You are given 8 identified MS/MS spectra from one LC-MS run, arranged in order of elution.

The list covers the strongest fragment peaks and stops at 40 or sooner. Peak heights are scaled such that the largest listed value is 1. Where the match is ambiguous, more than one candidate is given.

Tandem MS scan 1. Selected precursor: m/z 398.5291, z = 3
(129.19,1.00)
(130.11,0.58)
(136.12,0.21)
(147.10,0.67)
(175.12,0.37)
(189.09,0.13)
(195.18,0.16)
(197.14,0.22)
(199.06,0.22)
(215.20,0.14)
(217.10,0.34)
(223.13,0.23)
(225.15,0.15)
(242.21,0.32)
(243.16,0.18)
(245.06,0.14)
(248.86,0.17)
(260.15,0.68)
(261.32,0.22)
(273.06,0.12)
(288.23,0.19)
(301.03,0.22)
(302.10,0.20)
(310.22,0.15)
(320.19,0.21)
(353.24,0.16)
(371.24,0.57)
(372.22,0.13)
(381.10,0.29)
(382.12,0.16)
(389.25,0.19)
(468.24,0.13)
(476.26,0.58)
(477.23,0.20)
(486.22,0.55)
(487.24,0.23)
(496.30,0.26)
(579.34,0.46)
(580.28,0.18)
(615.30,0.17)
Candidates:
#1 KLEDECSELK | 90%
Ion assignments:
ion	m/z
y1-18	129.19
y1	147.10
y3^2+	195.18
b2-17	225.15
b2	242.21
y2	260.15
b3-18	353.24
b3	371.24
y3	389.25
y4	476.26
y4 M+1	477.23
b4	486.22
b4 M+1	487.24
y5	579.34
y5 M+1	580.28
b5	615.30

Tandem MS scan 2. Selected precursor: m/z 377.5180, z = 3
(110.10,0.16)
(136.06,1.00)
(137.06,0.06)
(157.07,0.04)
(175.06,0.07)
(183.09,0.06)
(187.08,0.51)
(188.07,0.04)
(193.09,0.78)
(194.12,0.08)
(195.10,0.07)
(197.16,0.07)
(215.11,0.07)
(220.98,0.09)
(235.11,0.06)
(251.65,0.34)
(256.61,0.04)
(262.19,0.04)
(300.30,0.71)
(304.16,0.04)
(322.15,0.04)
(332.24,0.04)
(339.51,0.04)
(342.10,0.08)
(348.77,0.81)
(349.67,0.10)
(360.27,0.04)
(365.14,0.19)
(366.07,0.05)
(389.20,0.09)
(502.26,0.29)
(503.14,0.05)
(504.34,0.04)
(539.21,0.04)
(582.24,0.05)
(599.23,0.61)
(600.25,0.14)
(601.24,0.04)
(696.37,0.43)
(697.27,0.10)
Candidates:
#1 GYTLPPHCSR | 90%
Ion assignments:
ion	m/z
imm(H)	110.10
imm(Y)	136.06
y1-18	157.07
y1	175.06
y3^2+	183.09
a2	193.09
b2	220.98
y4^2+	251.65
y2	262.19
y5^2+	300.30
b3	322.15
y6^2+	348.77
y3	365.14
y3 M+1	366.07
y4	502.26
y4 M+1	503.14
y5	599.23
y5 M+1	600.25
y6	696.37
y6 M+1	697.27

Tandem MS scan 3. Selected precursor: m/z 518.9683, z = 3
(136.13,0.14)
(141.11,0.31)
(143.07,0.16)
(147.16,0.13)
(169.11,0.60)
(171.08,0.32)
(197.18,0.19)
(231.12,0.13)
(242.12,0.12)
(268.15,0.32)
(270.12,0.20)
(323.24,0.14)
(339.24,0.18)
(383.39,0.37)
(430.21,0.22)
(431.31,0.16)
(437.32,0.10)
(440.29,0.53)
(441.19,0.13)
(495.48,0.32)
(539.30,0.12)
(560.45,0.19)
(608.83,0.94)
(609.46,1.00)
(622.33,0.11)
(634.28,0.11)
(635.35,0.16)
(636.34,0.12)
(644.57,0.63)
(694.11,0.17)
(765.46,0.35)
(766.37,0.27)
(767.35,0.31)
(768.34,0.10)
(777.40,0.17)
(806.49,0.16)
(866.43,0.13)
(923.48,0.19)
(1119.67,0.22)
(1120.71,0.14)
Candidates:
#1 APVAPPKEPEVPPVK | 99%
Molecular formula: C73H119N17O20
Intensity explained: 60%
Ion assignments:
ion	m/z
a2	141.11
y1	147.16
b2	169.11
b3	268.15
y5^2+	270.12
b4	339.24
y7^2+	383.39
y12^3+	430.21
y4	440.29
y4 M+1	441.19
y14^3+	495.48
y5	539.30
y10^2+	560.45
y11^2+	608.83
y12-18^2+	635.35
y12^2+	644.57
y13^2+	694.11
y7	765.46
y10	1119.67
y10 M+1	1120.71

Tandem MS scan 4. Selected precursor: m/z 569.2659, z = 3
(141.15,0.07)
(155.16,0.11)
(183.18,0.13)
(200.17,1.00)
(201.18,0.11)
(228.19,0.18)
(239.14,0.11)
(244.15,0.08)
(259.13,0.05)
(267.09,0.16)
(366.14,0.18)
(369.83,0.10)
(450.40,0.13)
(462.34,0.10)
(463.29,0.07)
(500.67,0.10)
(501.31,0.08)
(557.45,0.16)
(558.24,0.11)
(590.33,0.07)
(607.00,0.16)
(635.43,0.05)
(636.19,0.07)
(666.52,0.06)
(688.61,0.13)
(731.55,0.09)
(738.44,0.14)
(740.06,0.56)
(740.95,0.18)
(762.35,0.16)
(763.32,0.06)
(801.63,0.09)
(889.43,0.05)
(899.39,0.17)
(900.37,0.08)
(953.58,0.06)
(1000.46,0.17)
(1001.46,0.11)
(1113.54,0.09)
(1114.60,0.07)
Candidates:
#1 NICYVITHGDAKDQE | 90%
Ion assignments:
ion	m/z
a2	200.17
b2	228.19
y2-17	259.13
y8^2+	450.40
y9^2+	500.67
y10^2+	557.45
y5	590.33
y11^2+	607.00
y12^2+	688.61
y13^2+	740.06
y7	762.35
y7 M+1	763.32
y8	899.39
y8 M+1	900.37
y9	1000.46
y10	1113.54
y10 M+1	1114.60

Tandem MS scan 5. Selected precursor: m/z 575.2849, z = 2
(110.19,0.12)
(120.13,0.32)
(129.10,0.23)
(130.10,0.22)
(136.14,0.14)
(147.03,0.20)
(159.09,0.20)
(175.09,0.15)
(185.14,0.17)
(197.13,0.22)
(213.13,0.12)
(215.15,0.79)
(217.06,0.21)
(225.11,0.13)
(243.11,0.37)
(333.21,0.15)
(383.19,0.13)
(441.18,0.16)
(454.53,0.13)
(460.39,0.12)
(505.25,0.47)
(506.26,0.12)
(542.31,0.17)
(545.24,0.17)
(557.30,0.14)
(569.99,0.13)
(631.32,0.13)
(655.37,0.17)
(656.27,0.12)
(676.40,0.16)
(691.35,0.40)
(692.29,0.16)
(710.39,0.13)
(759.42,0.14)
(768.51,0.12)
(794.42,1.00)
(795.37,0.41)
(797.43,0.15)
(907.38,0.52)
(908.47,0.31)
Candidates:
#1 ELICWGDSVK | 90%
Ion assignments:
ion	m/z
y1-18	129.10
y1	147.03
imm(W)	159.09
a2	215.15
b2-18	225.11
b2	243.11
y3	333.21
b4-18	441.18
y5	505.25
y5 M+1	506.26
y6	691.35
y6 M+1	692.29
y7	794.42
y7 M+1	795.37
y8	907.38
y8 M+1	908.47

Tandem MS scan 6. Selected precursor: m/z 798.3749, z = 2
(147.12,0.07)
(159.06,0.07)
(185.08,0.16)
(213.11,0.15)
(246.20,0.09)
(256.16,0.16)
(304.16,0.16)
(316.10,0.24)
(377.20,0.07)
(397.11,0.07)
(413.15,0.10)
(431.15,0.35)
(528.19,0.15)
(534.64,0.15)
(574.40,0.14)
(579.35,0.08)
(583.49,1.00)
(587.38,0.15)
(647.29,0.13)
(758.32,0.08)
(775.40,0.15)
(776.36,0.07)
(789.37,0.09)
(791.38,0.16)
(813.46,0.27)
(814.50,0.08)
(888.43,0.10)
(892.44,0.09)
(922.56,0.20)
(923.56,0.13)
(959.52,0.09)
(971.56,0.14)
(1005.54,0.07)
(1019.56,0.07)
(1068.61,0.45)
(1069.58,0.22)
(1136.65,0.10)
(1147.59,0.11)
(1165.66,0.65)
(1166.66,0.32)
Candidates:
#1 DPCDPPGTPEPIMVK | 90%
Ion assignments:
ion	m/z
y1	147.12
a2	185.08
b2	213.11
y2	246.20
b3	316.10
y3	377.20
b4-18	413.15
b4	431.15
b5	528.19
y11-18^2+	574.40
y11^2+	583.49
y5	587.38
precursor-18^2+	789.37
y7	813.46
y7 M+1	814.50
y9	971.56
y10	1068.61
y10 M+1	1069.58
y11-18	1147.59
y11	1165.66
y11 M+1	1166.66

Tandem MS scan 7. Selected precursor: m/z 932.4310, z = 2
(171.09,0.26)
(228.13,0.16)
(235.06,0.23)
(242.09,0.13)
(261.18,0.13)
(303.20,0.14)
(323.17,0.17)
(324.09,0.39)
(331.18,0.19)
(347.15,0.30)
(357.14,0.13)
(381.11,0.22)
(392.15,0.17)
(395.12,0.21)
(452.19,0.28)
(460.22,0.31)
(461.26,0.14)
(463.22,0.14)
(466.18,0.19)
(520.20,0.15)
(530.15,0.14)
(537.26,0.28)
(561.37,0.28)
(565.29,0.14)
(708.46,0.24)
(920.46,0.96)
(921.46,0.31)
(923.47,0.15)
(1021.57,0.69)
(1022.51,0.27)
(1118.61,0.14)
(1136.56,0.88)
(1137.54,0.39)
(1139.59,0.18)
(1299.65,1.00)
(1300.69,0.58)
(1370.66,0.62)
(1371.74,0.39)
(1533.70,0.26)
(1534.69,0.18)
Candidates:
#1 GIGCYAYDTPDFTLAEK | 90%
Ion assignments:
ion	m/z
b2	171.09
b3	228.13
a4	303.20
b4	331.18
y3	347.15
y4	460.22
a5	466.18
a6	537.26
y5	561.37
b6	565.29
y6	708.46
y8	920.46
y8 M+1	921.46
precursor-18^2+	923.47
y9	1021.57
y9 M+1	1022.51
y10-18	1118.61
y10	1136.56
y10 M+1	1137.54
y11	1299.65
y11 M+1	1300.69
y12	1370.66
y12 M+1	1371.74
y13	1533.70
y13 M+1	1534.69

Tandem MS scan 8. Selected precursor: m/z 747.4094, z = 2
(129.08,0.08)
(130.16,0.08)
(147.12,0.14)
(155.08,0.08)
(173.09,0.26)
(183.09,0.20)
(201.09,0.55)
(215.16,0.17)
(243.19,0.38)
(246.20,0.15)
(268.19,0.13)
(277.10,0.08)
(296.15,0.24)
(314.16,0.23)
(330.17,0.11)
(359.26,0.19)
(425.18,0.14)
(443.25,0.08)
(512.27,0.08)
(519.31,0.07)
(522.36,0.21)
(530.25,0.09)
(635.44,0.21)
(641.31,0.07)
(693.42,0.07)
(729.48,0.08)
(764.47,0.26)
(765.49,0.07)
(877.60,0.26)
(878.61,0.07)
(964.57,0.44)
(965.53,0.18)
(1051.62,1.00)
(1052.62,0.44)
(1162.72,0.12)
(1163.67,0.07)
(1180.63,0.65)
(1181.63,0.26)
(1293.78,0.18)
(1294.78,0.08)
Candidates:
#1 EALESSLELYLVK | 99%
Molecular formula: C68H112N14O23
Intensity explained: 83%
Ion assignments:
ion	m/z
y1-18	129.08
y1	147.12
a2	173.09
b2-18	183.09
b2	201.09
y2	246.20
b3-18	296.15
b3	314.16
y3	359.26
b4-18	425.18
b4	443.25
b5-18	512.27
y4	522.36
b5	530.25
y5	635.44
y6	764.47
y6 M+1	765.49
y7	877.60
y7 M+1	878.61
y8	964.57
y8 M+1	965.53
y9	1051.62
y9 M+1	1052.62
y10-18	1162.72
y10	1180.63
y10 M+1	1181.63
y11	1293.78
y11 M+1	1294.78

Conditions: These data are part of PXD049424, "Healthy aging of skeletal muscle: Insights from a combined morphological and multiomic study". The biological source of the sample is Homo sapiens. The sample: material: skeletal muscle biopsy; clinical group: healthy (no neuromuscular disorder); extract: whole tissue protein lysate, tryptic digest. Proteolysis was carried out with trypsin. Mass spectrometer Orbitrap Fusion Lumos, fragmentation HCD. Fragment tolerance: 0.5 m/z.